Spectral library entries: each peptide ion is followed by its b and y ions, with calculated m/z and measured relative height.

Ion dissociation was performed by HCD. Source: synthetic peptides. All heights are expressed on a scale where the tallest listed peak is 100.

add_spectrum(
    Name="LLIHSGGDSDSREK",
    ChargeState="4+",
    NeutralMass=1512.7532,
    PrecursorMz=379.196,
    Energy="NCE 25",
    MZ=[147.113, 227.175, 239.163, 260.148, 276.155, 317.661, 346.488, 361.177, 392.174, 397.214, 418.691, 429.869, 432.257, 447.202, 456.557, 467.564, 475.712, 477.318, 519.228, 587.758, 634.315, 644.300, 721.348, 793.420, 836.374, 893.396, 950.417, 1037.449],
    height=[5, 13, 2, 45, 1, 2, 1, 33, 100, 1, 3, 77, 1, 7, 2, 79, 16, 1, 69, 59, 5, 4, 5, 1, 1, 1, 3, 2],
    annotation=["y1", "b2", "b4^2", "y4^2", "y2", "y5^2", "y10^3", "y6^2", "y11^3", "b8^2", "y7^2", "y12^3", "y3", "y8^2", "b13^3", "y13^3", "y9^2", "b4", "y10^2", "y11^2", "y5", "y12^2", "y6", "b8", "y7", "y8", "y9", "y10"]
)

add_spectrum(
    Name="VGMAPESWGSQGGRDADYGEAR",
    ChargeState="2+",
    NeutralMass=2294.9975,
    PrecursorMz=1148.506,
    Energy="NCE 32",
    MZ=[175.119, 246.156, 288.138, 359.175, 432.220, 595.283, 781.348, 812.859, 856.375, 969.422, 1130.494, 1515.665, 1701.729],
    height=[17, 35, 11, 6, 6, 100, 31, 8, 27, 15, 6, 22, 65],
    annotation=["y1", "y2", "b3", "b4", "y4", "y5", "y7", "y15^2", "y16^2", "y18^2", "b11", "b15", "b17"]
)

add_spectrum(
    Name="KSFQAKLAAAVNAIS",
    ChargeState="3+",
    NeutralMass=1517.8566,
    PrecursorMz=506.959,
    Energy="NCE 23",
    MZ=[106.050, 216.134, 219.134, 290.171, 363.203, 402.242, 404.214, 437.761, 473.279, 491.261, 503.282, 508.798, 558.332, 562.298, 578.838, 615.354, 650.872, 690.393, 707.414, 803.477, 874.515, 945.552, 1016.589, 1115.657],
    height=[12, 1, 5, 1, 1, 1, 1, 1, 1, 1, 1, 10, 12, 3, 1, 52, 100, 1, 11, 1, 1, 1, 1, 1],
    annotation=["y1", "b2", "y2", "y3", "b3", "b7^2", "y4", "b8^2", "b9^2", "b4", "y5", "b10^2", "b11^2", "b5", "y12^2", "b12^2", "b13^2", "b6", "b14^2", "b7", "b8", "b9", "b10", "b11"]
)

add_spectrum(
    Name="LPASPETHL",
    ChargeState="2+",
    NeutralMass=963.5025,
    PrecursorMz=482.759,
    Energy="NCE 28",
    MZ=[132.102, 211.144, 269.161, 282.181, 298.656, 342.172, 369.213, 370.208, 417.211, 426.217, 499.251, 595.309, 596.304, 683.336, 696.356, 754.373, 833.415, 851.426],
    height=[1, 9, 5, 3, 2, 1, 4, 5, 13, 100, 1, 1, 21, 21, 1, 27, 1, 13],
    annotation=["y1", "b2", "y2", "b3", "y5^2", "y6^2", "b4", "y3", "b8^2", "y8^2", "y4", "b6", "y5", "y6", "b7", "y7", "b8", "y8"]
)

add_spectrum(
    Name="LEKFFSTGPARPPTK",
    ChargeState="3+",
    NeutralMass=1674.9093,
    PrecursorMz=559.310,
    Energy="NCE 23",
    MZ=[147.113, 243.134, 371.229, 383.732, 412.243, 442.266, 462.767, 506.283, 518.297, 579.817, 617.833, 653.351, 717.399, 765.409, 910.467],
    height=[29, 39, 7, 21, 24, 10, 11, 8, 17, 46, 9, 98, 100, 17, 10],
    annotation=["y1", "b2", "b3", "y7^2", "y8^2", "y4", "y9^2", "y10^2", "b4", "y11^2", "b11^2", "y12^2", "y13^2", "b14^2", "b8"]
)

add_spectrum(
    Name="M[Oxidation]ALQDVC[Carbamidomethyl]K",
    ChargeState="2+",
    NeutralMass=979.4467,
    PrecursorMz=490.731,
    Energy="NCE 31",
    MZ=[147.113, 219.080, 307.143, 325.152, 332.164, 381.694, 406.212, 460.222, 521.239, 575.249, 649.297, 674.318, 762.381, 833.419],
    height=[22, 66, 71, 3, 42, 9, 41, 2, 51, 6, 77, 2, 100, 37],
    annotation=["y1", "b2", "y2", "y5^2", "b3", "y6^2", "y3", "b4", "y4", "b5", "y5", "b6", "y6", "y7"]
)

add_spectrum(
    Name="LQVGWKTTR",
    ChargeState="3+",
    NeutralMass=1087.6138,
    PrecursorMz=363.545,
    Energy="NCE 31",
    MZ=[175.119, 189.111, 242.150, 253.158, 276.167, 341.218, 346.198, 374.709, 377.214, 424.243, 488.272, 505.309, 691.389, 748.410, 847.478],
    height=[19, 1, 17, 8, 16, 1, 15, 52, 94, 32, 11, 100, 17, 76, 4],
    annotation=["y1", "y3^2", "b2", "y4^2", "y2", "b3", "y5^2", "y6^2", "y3", "y7^2", "y8^2", "y4", "y5", "y6", "y7"]
)

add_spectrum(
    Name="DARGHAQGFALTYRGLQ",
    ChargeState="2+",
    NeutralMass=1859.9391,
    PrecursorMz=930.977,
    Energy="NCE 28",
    MZ=[147.076, 343.172, 400.194, 506.241, 537.253, 608.290, 636.346, 731.383, 736.349, 737.394, 759.894, 772.889, 801.400, 837.945, 850.478, 857.942, 873.463, 1011.476, 1124.560, 1125.605, 1225.607, 1253.664, 1324.701, 1518.781],
    height=[5, 5, 2, 1, 1, 2, 1, 1, 2, 2, 1, 10, 4, 1, 1, 13, 100, 1, 2, 4, 1, 2, 2, 2],
    annotation=["y1", "b3", "b4", "b10^2", "b5", "b6", "y5", "y13^2", "b7", "y6", "y14^2", "b14^2", "b15^2", "y15^2", "y7", "b16^2", "y16^2", "b10", "b11", "y10", "b12", "y11", "y12", "y14"]
)

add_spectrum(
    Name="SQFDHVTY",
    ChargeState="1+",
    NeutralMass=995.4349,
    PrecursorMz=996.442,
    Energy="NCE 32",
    MZ=[216.098, 478.193, 519.256, 615.252, 634.283, 714.321, 815.368],
    height=[21, 9, 11, 100, 5, 53, 14],
    annotation=["b2", "b4", "y4", "b5", "y5", "b6", "b7"]
)